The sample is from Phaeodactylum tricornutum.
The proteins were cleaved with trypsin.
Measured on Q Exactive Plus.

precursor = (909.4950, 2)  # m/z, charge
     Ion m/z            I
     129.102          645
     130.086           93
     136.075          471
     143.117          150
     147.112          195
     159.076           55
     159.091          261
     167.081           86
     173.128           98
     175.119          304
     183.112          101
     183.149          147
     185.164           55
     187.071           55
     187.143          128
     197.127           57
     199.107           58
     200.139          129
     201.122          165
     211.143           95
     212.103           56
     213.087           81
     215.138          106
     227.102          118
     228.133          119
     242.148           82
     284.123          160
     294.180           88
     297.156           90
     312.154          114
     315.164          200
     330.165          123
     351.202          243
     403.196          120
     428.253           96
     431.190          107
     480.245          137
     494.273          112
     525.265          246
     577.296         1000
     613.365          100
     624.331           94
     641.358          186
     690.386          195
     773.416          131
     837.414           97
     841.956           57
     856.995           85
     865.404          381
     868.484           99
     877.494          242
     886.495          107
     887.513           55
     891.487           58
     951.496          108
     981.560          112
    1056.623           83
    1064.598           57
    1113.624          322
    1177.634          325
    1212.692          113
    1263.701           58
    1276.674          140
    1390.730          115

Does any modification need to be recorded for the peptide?
Yes, list oxidation on M11.

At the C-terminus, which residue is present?
Lysine (K).

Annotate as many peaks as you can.
147.112	y(1)
294.180	y(2)
351.202	y(3)
480.245	y(4)
577.296	y(5)
690.386	y(6)
837.414	y(7)
1177.634	y(11)
1276.674	y(12)
1390.730	y(13)
200.139	b(2)
315.164	b(3)
428.253	b(4)
641.358	b(6)
868.484	b(9)
981.560	b(10)
129.102	y(1)-H2O
130.086	y(1)-NH3
773.416	y(7)-CH4SO
886.495	y(8)-CH4SO
1113.624	y(11)-CH4SO
1212.692	y(12)-CH4SO
183.112	b(2)-NH3
297.156	b(3)-H2O
525.265	b(5)-NH3
624.331	b(6)-NH3
613.365	a(6)
877.494	parent-CH4SO++
228.133	int(GGI)
284.123	int(PEG)
431.190	int(PEGF)

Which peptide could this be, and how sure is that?
KADLNVGGILM[+15.9949]LPEGFK
Match confidence: 99%

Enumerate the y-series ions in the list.
y1, y2, y3, y4, y5, y6, y7, y11, y12 and y13.